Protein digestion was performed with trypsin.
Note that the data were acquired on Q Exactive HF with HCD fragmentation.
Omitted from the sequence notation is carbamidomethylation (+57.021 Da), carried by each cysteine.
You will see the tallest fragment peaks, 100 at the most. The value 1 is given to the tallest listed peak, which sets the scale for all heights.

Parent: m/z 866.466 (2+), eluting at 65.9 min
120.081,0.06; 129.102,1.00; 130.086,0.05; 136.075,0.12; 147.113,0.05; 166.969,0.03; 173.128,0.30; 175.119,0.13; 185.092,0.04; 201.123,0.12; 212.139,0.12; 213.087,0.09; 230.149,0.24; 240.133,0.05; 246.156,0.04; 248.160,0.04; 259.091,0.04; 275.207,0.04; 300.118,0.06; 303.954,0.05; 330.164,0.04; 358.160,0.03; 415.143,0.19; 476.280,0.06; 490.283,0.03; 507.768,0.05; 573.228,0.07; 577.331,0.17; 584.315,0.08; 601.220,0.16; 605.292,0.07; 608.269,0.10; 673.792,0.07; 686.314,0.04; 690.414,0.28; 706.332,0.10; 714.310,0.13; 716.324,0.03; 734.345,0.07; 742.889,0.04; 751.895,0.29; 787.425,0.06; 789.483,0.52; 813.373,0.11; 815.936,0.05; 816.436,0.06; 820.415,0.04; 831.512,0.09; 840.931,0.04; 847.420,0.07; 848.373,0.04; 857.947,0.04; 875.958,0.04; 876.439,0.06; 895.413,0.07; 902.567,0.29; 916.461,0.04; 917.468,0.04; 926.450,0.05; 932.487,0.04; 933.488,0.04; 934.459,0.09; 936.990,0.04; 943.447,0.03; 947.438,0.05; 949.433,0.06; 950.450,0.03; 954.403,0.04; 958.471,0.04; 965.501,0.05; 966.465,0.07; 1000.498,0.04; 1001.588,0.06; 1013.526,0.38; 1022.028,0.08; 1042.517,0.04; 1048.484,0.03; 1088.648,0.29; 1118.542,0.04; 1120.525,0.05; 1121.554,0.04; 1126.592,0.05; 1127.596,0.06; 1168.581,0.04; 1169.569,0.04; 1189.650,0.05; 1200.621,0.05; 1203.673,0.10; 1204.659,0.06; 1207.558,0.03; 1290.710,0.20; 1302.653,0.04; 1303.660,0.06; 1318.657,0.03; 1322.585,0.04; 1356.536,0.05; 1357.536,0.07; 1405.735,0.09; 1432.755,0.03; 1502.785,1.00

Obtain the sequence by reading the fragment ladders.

The precursor, m/z 866.466 with charge state 2+, has neutral mass 1730.917 Da.

y ladder, read from the C-terminal end, beginning with water plus a proton (19.018):
y1 175.119: +156.101 = R
y(n) 476.280: +301.161 = an unresolved gap
y(n) 577.331: +101.051 = T
y(n) 690.414: +113.083 = L/I
y(n) 789.483: +99.069 = V
y(n) 902.567: +113.084 = L/I
y(n) 1088.648: +186.081 = W
y(n) 1203.673: +115.025 = D
y(n) 1290.710: +87.037 = S
y(n) 1405.735: +115.025 = D
y(n) 1502.785: +97.050 = P
From the final y ion to the full peptide (MH+): 229.14 = a gap, perhaps K + T

b series, reading in from the N-terminus, initial value a proton (1.007):
b2 230.149: +229.142 = a gap, perhaps K + T
b(n) 943.447: +713.298 = an unresolved gap
b(n) 1042.517: +99.070 = V

That gives <gap 229.142>PDSDWLVLT<gap 301.161>R; these steps do not settle the rest. Any L could be I.

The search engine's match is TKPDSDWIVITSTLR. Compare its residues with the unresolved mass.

- TK: calculated 229.143, observed 229.142
- STL: calculated 301.164, observed 301.161
The peptide's calculated mass is 1730.920 Da.

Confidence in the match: confident, 99%
Fragment ions:
175.119 → y1
476.280 → y4
577.331 → y5
690.414 → y6
789.483 → y7
902.567 → y8
1088.648 → y9
1203.673 → y10
1290.710 → y11
1405.735 → y12
1502.785 → y13
751.895 → y13^2
815.936 → y14^2
230.149 → b2
943.447 → b8
1042.517 → b9
742.889 → y13-18^2
212.139 → b2-18
857.947 → precursor-17^2
300.118 → int. PDS
415.143 → int. PDSD
714.310 → int. PDSDWI
816.436 → y14^2 13C